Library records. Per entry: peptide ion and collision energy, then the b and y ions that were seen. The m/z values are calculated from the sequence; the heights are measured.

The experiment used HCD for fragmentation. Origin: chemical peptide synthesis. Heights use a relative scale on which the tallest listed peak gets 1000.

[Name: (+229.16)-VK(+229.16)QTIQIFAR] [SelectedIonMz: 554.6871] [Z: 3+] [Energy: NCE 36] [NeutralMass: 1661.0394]
| m/z | rel. int. | ion |
| ---: | ---: | ---: |
| 175.1190 | 850 | y1 |
| 246.1561 | 30 | y2 |
| 329.2386 | 120 | b1 |
| 343.7519 | 140 | b2²⁺ |
| 393.2245 | 60 | y3 |
| 407.7812 | 120 | b3²⁺ |
| 458.3050 | 350 | b4²⁺ |
| 506.3085 | 90 | y4 |
| 514.8470 | 350 | b5²⁺ |
| 578.8763 | 1000 | b6²⁺ |
| 634.3671 | 190 | y5 |
| 635.4184 | 570 | b7²⁺ |
| 667.4113 | 280 | y9²⁺ |
| 708.9526 | 230 | b8²⁺ |
| 747.4512 | 130 | y6 |
| 848.4988 | 110 | y7 |
| 976.5574 | 100 | y8 |
| 1156.7454 | 30 | b6 |

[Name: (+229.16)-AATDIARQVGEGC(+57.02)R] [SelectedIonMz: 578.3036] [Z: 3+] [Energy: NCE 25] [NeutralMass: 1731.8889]
| m/z | rel. int. | ion |
| ---: | ---: | ---: |
| 175.1190 | 50 | y1 |
| 301.2073 | 20 | b1 |
| 372.2444 | 10 | b2 |
| 392.1711 | 90 | y3 |
| 464.7743 | 80 | b7²⁺ |
| 528.8036 | 20 | b8²⁺ |
| 573.2958 | 1000 | y10²⁺ |
| 588.3190 | 440 | b4 |
| 606.8485 | 10 | b10²⁺ |
| 671.3698 | 190 | b11²⁺ |
| 677.3035 | 30 | y6 |
| 681.3331 | 10 | y12²⁺ |
| 699.8806 | 30 | b12²⁺ |
| 701.4031 | 40 | b5 |
| 716.8517 | 40 | y13²⁺ |
| 772.4402 | 20 | b6 |
| 779.8959 | 90 | b13²⁺ |
| 805.3621 | 40 | y7 |

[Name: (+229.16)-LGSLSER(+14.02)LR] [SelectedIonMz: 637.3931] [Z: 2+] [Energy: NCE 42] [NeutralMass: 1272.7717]
| m/z | rel. int. | ion |
| ---: | ---: | ---: |
| 175.1190 | 1000 | y1 |
| 288.2030 | 290 | y2 |
| 343.2543 | 770 | b1 |
| 400.2757 | 300 | b2 |
| 458.3198 | 170 | y3 |
| 487.3078 | 530 | b3 |
| 493.7953 | 370 | b7²⁺ |
| 550.3373 | 150 | b8²⁺ |
| 600.3918 | 700 | b4 |
| 687.4238 | 520 | b5 |
| 816.4664 | 590 | b6 |
| 931.5320 | 330 | y8 |

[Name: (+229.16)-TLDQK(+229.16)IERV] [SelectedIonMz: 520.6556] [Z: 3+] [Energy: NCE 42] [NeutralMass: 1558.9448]
| m/z | rel. int. | ion |
| ---: | ---: | ---: |
| 118.0863 | 40 | y1 |
| 274.1874 | 250 | y2 |
| 331.2179 | 250 | b1 |
| 403.2299 | 60 | y3 |
| 437.2896 | 30 | y5²⁺ |
| 444.3019 | 170 | b2 |
| 501.3189 | 480 | y6²⁺ |
| 516.3140 | 70 | y4 |
| 522.8263 | 840 | b5²⁺ |
| 558.8323 | 50 | y7²⁺ |
| 559.3289 | 1000 | b3 |
| 579.3683 | 220 | b6²⁺ |
| 615.3744 | 80 | y8²⁺ |
| 643.8896 | 380 | b7²⁺ |
| 687.3875 | 100 | b4 |

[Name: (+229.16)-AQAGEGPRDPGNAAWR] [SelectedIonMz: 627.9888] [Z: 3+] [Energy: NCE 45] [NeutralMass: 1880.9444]
| m/z | rel. int. | ion |
| ---: | ---: | ---: |
| 175.1190 | 610 | y1 |
| 301.2073 | 210 | b1 |
| 361.1983 | 70 | y2 |
| 386.1985 | 10 | y7²⁺ |
| 429.2659 | 280 | b2 |
| 432.2354 | 50 | y3 |
| 498.7748 | 70 | b8²⁺ |
| 500.3030 | 120 | b3 |
| 503.2725 | 60 | y4 |
| 556.2883 | 200 | b9²⁺ |
| 557.3245 | 230 | b4 |
| 570.2889 | 30 | y10²⁺ |
| 598.7996 | 100 | y11²⁺ |
| 617.3154 | 60 | y5 |
| 633.3254 | 90 | b11²⁺ |
| 674.3369 | 90 | y6 |
| 686.3671 | 210 | b5 |
| 690.3469 | 220 | b12²⁺ |
| 725.8655 | 60 | b13²⁺ |
| 727.3502 | 30 | y14²⁺ |
| 743.3885 | 160 | b6 |
| 761.3840 | 20 | b14²⁺ |
| 771.3896 | 1000 | y7 |
| 791.3795 | 20 | y15²⁺ |
| 840.4413 | 40 | b7 |
| 886.4166 | 60 | y8 |
| 1042.5177 | 20 | y9 |
| 1111.5693 | 20 | b9 |

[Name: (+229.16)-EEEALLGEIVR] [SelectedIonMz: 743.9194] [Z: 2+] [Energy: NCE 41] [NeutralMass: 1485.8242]
| m/z | rel. int. | ion |
| ---: | ---: | ---: |
| 175.1190 | 900 | y1 |
| 274.1874 | 100 | y2 |
| 359.2128 | 330 | b1 |
| 387.2714 | 310 | y3 |
| 488.2554 | 260 | b2 |
| 516.3140 | 40 | y4 |
| 573.3355 | 160 | y5 |
| 617.2980 | 570 | b3 |
| 686.4196 | 150 | y6 |
| 688.3351 | 1000 | b4 |
| 799.5036 | 130 | y7 |
| 801.4192 | 910 | b5 |
| 870.5407 | 320 | y8 |
| 914.5032 | 280 | b6 |
| 971.5247 | 370 | b7 |
| 999.5833 | 210 | y9 |
| 1100.5673 | 410 | b8 |
| 1128.6259 | 240 | y10 |
| 1213.6514 | 40 | b9 |

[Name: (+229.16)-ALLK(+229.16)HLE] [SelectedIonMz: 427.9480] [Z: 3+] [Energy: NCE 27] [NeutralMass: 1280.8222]
| m/z | rel. int. | ion |
| ---: | ---: | ---: |
| 148.0604 | 40 | y1 |
| 261.1445 | 150 | y2 |
| 398.2034 | 60 | y3 |
| 414.2914 | 30 | b2 |
| 442.8203 | 820 | b4²⁺ |
| 511.3498 | 1000 | b5²⁺ |
| 527.3754 | 20 | b3 |
| 567.8918 | 10 | b6²⁺ |

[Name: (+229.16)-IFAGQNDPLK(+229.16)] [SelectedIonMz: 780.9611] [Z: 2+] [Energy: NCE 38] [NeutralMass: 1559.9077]
| m/z | rel. int. | ion |
| ---: | ---: | ---: |
| 343.2543 | 370 | b1 |
| 376.2757 | 420 | y1 |
| 489.3598 | 60 | y2 |
| 490.3227 | 220 | b2 |
| 561.3598 | 130 | b3 |
| 586.4125 | 1000 | y3 |
| 618.3813 | 80 | b4 |
| 701.4395 | 50 | y4 |
| 746.4398 | 90 | b5 |
| 815.4824 | 40 | y5 |
| 860.4828 | 50 | b6 |
| 975.5097 | 370 | b7 |
| 1000.5625 | 60 | y7 |
| 1071.5996 | 50 | y8 |
| 1185.6465 | 30 | b9 |
| 1218.6680 | 80 | y9 |

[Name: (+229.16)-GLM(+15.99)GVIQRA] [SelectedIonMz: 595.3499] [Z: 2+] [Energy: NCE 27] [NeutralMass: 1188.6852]
| m/z | rel. int. | ion |
| ---: | ---: | ---: |
| 246.1561 | 60 | y2 |
| 287.1917 | 100 | b1 |
| 374.2146 | 70 | y3 |
| 400.2757 | 190 | b2 |
| 487.2987 | 40 | y4 |
| 547.3112 | 120 | b3 |
| 550.8260 | 1000 | b8²⁺ |
| 643.3886 | 140 | y6 |
| 703.4010 | 290 | b5 |
| 790.4240 | 100 | y7 |
| 816.4851 | 280 | b6 |
| 903.5081 | 50 | y8 |
| 944.5436 | 70 | b7 |